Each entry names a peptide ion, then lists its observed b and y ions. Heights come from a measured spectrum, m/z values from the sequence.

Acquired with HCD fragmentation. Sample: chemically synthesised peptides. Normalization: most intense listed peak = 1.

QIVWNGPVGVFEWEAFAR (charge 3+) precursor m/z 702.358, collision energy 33
[175.119, 0.20] <y1+>
[242.150, 0.14] <b2+>
[246.156, 0.13] <y2+>
[297.156, 0.01] <y5++>
[341.218, 0.11] <b3+>
[390.195, 0.02] <y6++>
[393.224, 0.20] <y3+>
[464.262, 0.53] <y4+>
[527.298, 0.03] <b4+>
[528.251, 0.02] <y8++>
[593.304, 0.51] <y5+>
[641.341, 0.06] <b5+>
[698.362, 0.25] <b6+>
[732.867, 0.01] <y13++>
[779.383, 1.00] <y6+>
[894.483, 0.03] <b8+>
[908.426, 0.60] <y7+>
[951.505, 0.16] <b9+>
[1050.573, 0.07] <b10+>
[1055.495, 0.87] <y8+>
[1154.563, 0.10] <y9+>
[1197.641, 0.01] <b11+>
[1211.584, 0.34] <y10+>
[1310.653, 0.07] <y11+>
[1326.684, 0.02] <b12+>
[1407.706, 0.01] <y12+>
[1464.727, 0.02] <y13+>
[1578.770, 0.01] <y14+>

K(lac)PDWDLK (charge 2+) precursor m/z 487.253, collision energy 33
[147.113, 0.57] <y1+>
[260.197, 0.79] <y2+>
[298.176, 0.15] <b2+>
[375.224, 0.15] <y3+>
[387.195, 0.15] <y6++>
[413.203, 0.17] <b3+>
[414.200, 0.03] <b6++>
[561.303, 0.28] <y4+>
[599.282, 0.16] <b4+>
[676.330, 0.29] <y5+>
[714.309, 0.38] <b5+>
[773.383, 1.00] <y6+>

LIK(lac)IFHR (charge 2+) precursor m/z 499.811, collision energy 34
[175.119, 0.40] <y1+>
[227.175, 0.06] <b2+>
[312.178, 0.12] <y2+>
[386.727, 0.16] <y5++>
[427.292, 0.17] <b3+>
[443.269, 0.09] <y6++>
[459.246, 0.32] <y3+>
[572.330, 0.53] <y4+>
[772.446, 1.00] <y5+>
[885.531, 0.15] <y6+>

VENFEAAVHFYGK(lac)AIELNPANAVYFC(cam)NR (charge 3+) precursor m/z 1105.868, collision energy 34
[175.119, 1.00] <y1+>
[229.118, 0.42] <b2+>
[289.162, 0.26] <y2+>
[343.161, 0.46] <b3+>
[490.230, 0.13] <b4+>
[782.875, 0.25] <b13++>
[818.394, 0.24] <b14++>
[997.474, 0.38] <b9+>
[1114.510, 0.19] <y9+>
[1144.542, 0.29] <b10+>
[1307.605, 0.46] <b11+>
[1349.166, 0.13] <y23++>
[1364.627, 0.21] <b12+>
[1438.690, 0.33] <y12+>
[1564.743, 0.22] <b13+>
[1635.780, 0.45] <b14+>
[1877.907, 0.25] <b16+>

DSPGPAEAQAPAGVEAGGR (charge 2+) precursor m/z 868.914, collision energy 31
[175.119, 0.11] <y1+>
[203.066, 0.01] <b2+>
[232.140, 0.01] <y2+>
[289.162, 0.10] <y3+>
[300.119, 0.01] <b3+>
[357.140, 0.05] <b4+>
[360.199, 0.11] <y4+>
[525.230, 0.01] <b6+>
[542.281, 0.03] <y12++>
[588.310, 0.02] <y6+>
[642.321, 0.01] <y14++>
[645.331, 0.05] <y7+>
[654.273, 0.02] <b7+>
[690.847, 0.18] <y15++>
[716.369, 0.03] <y8+>
[719.358, 0.09] <y16++>
[725.310, 0.05] <b8+>
[767.884, 1.00] <y17++>
[811.400, 0.01] <y18++>
[813.421, 0.80] <y9+>
[853.369, 0.04] <b9+>
[884.458, 0.34] <y10+>
[924.406, 0.03] <b10+>
[1012.517, 0.19] <y11+>
[1083.554, 0.38] <y12+>
[1212.597, 0.06] <y13+>
[1283.634, 0.06] <y14+>
[1380.687, 0.09] <y15+>
[1437.708, 0.07] <y16+>
[1562.708, 0.01] <b18+>

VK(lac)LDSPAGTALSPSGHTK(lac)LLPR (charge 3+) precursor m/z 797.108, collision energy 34
[175.119, 0.86] <y1+>
[272.172, 0.20] <y2+>
[300.192, 0.90] <b2+>
[385.256, 0.09] <y3+>
[413.276, 0.11] <b3+>
[498.340, 0.07] <y4+>
[528.303, 0.04] <b4+>
[589.338, 0.13] <y10++>
[632.854, 0.09] <y11++>
[698.456, 0.06] <y5+>
[712.388, 0.04] <b6+>
[799.504, 0.12] <y6+>
[887.994, 0.15] <y17++>
[931.510, 0.06] <y18++>
[936.562, 0.07] <y7+>
[989.024, 0.04] <y19++>
[1045.566, 0.04] <y20++>
[1080.616, 0.09] <y9+>
[1177.669, 1.00] <y10+>
[1264.701, 0.64] <y11+>
[1377.785, 0.26] <y12+>
[1448.822, 0.14] <y13+>
[1549.870, 0.05] <y14+>
[1606.891, 0.05] <y15+>

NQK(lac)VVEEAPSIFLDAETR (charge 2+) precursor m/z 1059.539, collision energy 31
[175.119, 0.22] <y1+>
[243.109, 0.19] <b2+>
[276.167, 0.07] <y2+>
[405.209, 0.04] <y3+>
[443.225, 1.00] <b3+>
[476.246, 0.18] <y4+>
[534.272, 0.01] <b9++>
[542.293, 0.68] <b4+>
[574.801, 0.01] <y10++>
[591.273, 0.05] <y5+>
[641.362, 0.16] <b5+>
[704.357, 0.07] <y6+>
[770.404, 0.07] <b6+>
[788.896, 0.04] <y14++>
[821.920, 0.01] <b14++>
[838.430, 0.02] <y15++>
[899.447, 0.06] <b7+>
[964.510, 0.02] <y8+>
[970.484, 0.07] <b8+>
[1051.542, 0.01] <y9+>
[1148.595, 0.65] <y10+>
[1219.632, 0.34] <y11+>
[1348.674, 0.12] <y12+>
[1477.717, 0.26] <y13+>
[1576.785, 0.33] <y14+>
[1675.854, 0.09] <y15+>

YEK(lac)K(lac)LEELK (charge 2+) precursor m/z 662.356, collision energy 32
[147.113, 1.00] <y1+>
[260.197, 0.63] <y2+>
[293.113, 0.46] <b2+>
[316.187, 0.05] <y5++>
[389.239, 0.25] <y3+>
[416.245, 0.07] <y6++>
[493.229, 0.42] <b3+>
[516.303, 0.29] <y7++>
[518.282, 0.45] <y4+>
[580.824, 0.06] <y8++>
[589.303, 0.28] <b8++>
[631.366, 0.52] <y5+>
[693.345, 0.19] <b4+>
[806.429, 0.02] <b5+>
[831.482, 0.59] <y6+>
[935.472, 0.04] <b6+>
[1031.598, 0.54] <y7+>
[1160.641, 0.18] <y8+>
[1177.599, 0.02] <b8+>

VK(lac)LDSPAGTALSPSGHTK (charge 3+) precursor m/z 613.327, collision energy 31
[147.113, 0.90] <y1+>
[248.160, 0.03] <y2+>
[300.192, 0.74] <b2+>
[313.666, 0.10] <y6++>
[356.697, 0.16] <b6++>
[357.182, 0.15] <y7++>
[385.219, 0.06] <y3+>
[392.216, 0.15] <b7++>
[413.276, 0.08] <b3+>
[420.727, 0.29] <b8++>
[442.241, 0.02] <y4+>
[449.243, 0.06] <y9++>
[528.278, 0.27] <y11++>
[529.273, 0.23] <y5+>
[612.323, 0.17] <y13++>
[615.335, 0.16] <b5+>
[626.326, 1.00] <y6+>
[655.839, 0.18] <y14++>
[713.352, 0.73] <y15++>
[713.358, 0.73] <y7+>
[783.425, 0.07] <b7+>
[795.910, 0.02] <b16++>
[826.442, 0.88] <y8+>
[840.446, 0.20] <b8+>
[897.479, 0.18] <y9+>
[941.494, 0.09] <b9+>
[998.527, 0.12] <y10+>
[1055.548, 0.09] <y11+>
[1223.638, 0.02] <y13+>

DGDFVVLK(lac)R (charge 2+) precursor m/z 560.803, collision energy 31
[173.056, 0.22] <b2+>
[175.119, 0.33] <y1+>
[288.083, 0.67] <b3+>
[294.197, 0.03] <y4++>
[343.732, 0.01] <y5++>
[375.235, 0.16] <y2+>
[435.151, 0.16] <b4+>
[488.319, 0.43] <y3+>
[534.219, 0.10] <b5+>
[587.388, 1.00] <y4+>
[633.288, 0.02] <b6+>
[686.456, 0.48] <y5+>
[833.524, 0.24] <y6+>
[946.488, 0.01] <b8+>
[948.551, 0.04] <y7+>
[1005.573, 0.01] <y8+>

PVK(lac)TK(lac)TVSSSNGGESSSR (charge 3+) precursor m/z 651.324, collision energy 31
[175.119, 1.00] <y1+>
[197.128, 0.07] <b2+>
[262.151, 0.07] <y2+>
[349.183, 0.12] <y3+>
[349.708, 0.14] <b5++>
[397.175, 0.01] <y8++>
[397.245, 0.18] <b3+>
[400.232, 0.24] <b6++>
[436.215, 0.21] <y4+>
[493.282, 0.07] <b8++>
[498.292, 0.17] <b4+>
[536.798, 0.01] <b9++>
[565.258, 0.14] <y5+>
[577.258, 0.04] <y12++>
[622.279, 0.18] <y6+>
[665.846, 0.07] <b12++>
[679.301, 0.52] <y7+>
[698.408, 0.11] <b5+>
[758.878, 0.04] <b14++>
[793.344, 0.13] <y8+>
[799.456, 0.15] <b6+>
[802.394, 0.04] <b15++>
[880.375, 0.34] <y9+>
[898.524, 0.06] <b7+>
[967.408, 0.22] <y10+>
[985.556, 0.01] <b8+>
[1054.440, 0.45] <y11+>
[1153.508, 0.04] <y12+>
[1254.556, 0.02] <y13+>

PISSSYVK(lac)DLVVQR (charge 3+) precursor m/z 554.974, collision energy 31
[175.119, 0.80] <y1+>
[201.627, 0.02] <y3++>
[211.144, 0.14] <b2+>
[298.176, 0.22] <b3+>
[303.178, 0.23] <y2+>
[365.216, 0.03] <y6++>
[402.246, 0.84] <y3+>
[465.274, 0.10] <y7++>
[467.748, 0.05] <b8++>
[472.240, 0.17] <b5+>
[501.314, 0.76] <y4+>
[525.261, 0.14] <b9++>
[581.803, 0.01] <b10++>
[596.340, 0.02] <y9++>
[614.398, 0.43] <y5+>
[631.337, 0.02] <b11++>
[635.304, 0.28] <b6+>
[683.372, 0.01] <y11++>
[729.425, 1.00] <y6+>
[734.372, 0.24] <b7+>
[929.541, 0.37] <y7+>
[934.488, 0.02] <b8+>
[1028.610, 0.04] <y8+>
[1049.515, 0.18] <b9+>
[1162.599, 0.01] <b10+>
[1261.667, 0.01] <b11+>

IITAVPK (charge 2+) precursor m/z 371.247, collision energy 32
[147.113, 0.07] <y1+>
[227.175, 0.17] <b2+>
[244.166, 1.00] <y2+>
[258.163, 0.01] <y5++>
[314.705, 0.01] <y6++>
[328.223, 0.02] <b3+>
[343.234, 0.07] <y3+>
[399.260, 0.01] <b4+>
[414.271, 0.04] <y4+>
[515.319, 0.71] <y5+>
[595.381, 0.01] <b6+>
[628.403, 0.17] <y6+>

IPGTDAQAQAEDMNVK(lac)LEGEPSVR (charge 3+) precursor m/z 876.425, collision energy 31
[175.119, 0.29] <y1+>
[211.144, 0.05] <b2+>
[268.166, 0.01] <b3+>
[274.187, 0.02] <y2+>
[294.161, 0.02] <y5++>
[361.219, 0.06] <y3+>
[369.213, 0.02] <b4+>
[387.193, 0.13] <y7++>
[458.272, 0.81] <y4+>
[484.240, 0.06] <b5+>
[555.277, 0.05] <b6+>
[587.315, 0.13] <y5+>
[644.336, 0.58] <y6+>
[683.336, 0.13] <b7+>
[754.373, 0.10] <b8+>
[773.379, 0.58] <y7+>
[773.383, 0.58] <y13++>
[882.432, 0.15] <b9+>
[886.463, 1.00] <y8+>
[953.469, 0.17] <b10+>
[972.970, 0.04] <y17++>
[992.470, 0.02] <b18++>
[1082.511, 0.11] <b11+>
[1086.579, 0.51] <y9+>
[1130.031, 0.01] <y20++>
[1177.544, 0.02] <b22++>
[1180.555, 0.04] <y21++>
[1185.647, 0.05] <y10+>
[1197.538, 0.24] <b12+>
[1299.690, 0.04] <y11+>
[1328.579, 0.02] <b13+>
[1430.731, 0.02] <y12+>
[1442.622, 0.02] <b14+>
[1541.690, 0.05] <b15+>
[1545.758, 0.01] <y13+>